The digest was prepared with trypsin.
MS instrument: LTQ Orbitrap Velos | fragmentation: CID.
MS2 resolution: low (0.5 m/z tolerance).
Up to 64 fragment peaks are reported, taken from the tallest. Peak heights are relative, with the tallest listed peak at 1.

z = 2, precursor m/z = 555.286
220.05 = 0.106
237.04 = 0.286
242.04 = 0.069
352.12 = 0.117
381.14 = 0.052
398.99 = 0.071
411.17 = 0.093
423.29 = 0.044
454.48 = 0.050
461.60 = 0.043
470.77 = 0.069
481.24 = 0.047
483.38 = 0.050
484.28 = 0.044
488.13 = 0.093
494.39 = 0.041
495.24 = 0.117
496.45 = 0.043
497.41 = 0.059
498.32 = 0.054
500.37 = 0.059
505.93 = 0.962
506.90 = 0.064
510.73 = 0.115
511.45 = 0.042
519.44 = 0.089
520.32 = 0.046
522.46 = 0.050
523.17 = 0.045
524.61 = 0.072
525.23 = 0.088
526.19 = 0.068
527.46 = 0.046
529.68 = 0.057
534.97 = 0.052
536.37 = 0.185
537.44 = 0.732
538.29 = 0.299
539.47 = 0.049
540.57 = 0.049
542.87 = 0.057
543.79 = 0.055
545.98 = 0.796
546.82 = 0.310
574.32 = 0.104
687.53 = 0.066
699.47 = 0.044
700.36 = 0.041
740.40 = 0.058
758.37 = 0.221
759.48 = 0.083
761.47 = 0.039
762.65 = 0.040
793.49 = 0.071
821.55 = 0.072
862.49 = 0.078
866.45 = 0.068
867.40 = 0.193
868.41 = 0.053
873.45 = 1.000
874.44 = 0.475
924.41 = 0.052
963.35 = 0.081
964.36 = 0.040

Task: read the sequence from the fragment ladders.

Precursor m/z 555.286, charge 2+, neutral mass 1108.557 Da.

From the C-terminus, the y series, with water plus one proton (19.018) as its origin:
y(n) 411.17: +392.15 = a gap, left open
y(n) 574.32: +163.15 = Y
y(n) 758.37: +184.05 = a gap that fits A + L/I, or P + S (order open)
y(n) 873.45: +115.08 = D
Spacing between the final y ion and MH+: 236.11 = a gap that fits H + V (order open)

b ladder, starting at 1.007 for a proton, read from the N-terminus:
b2 237.04: +236.03 = a gap that fits H + V (order open)
b3 352.12: +115.08 = D
b4 423.29: +71.17 = A
b5 536.37: +113.08 = L/I
b6 699.47: +163.10 = Y
b7 862.49: +163.02 = Y
b8 963.35: +100.86 = T
From the final b ion to the full peptide (MH+, water subtracted): 128.20 = K/Q

These steps get as far as [236.03 Da]DALYYT(K/Q), leaving the gaps open. Read L as L or I.

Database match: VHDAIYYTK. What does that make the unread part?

VH accounts for the 236.03 gap (calc. 236.127).
The whole peptide comes to 1108.555 Da, against 1108.557 measured.

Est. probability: 99%
Assignments: b2 at 237.04, b3 at 352.12, y3 at 411.17, b4 at 423.29, y8^2+ at 505.93, b5 at 536.37, parent-H2O^2+ at 545.98, y4 at 574.32, b6 at 699.47, y6-H2O at 740.40, y6 at 758.37, y6 M+1 at 759.48, b7 at 862.49, y7 at 873.45, y7 M+1 at 874.44, b8 at 963.35, b8 M+1 at 964.36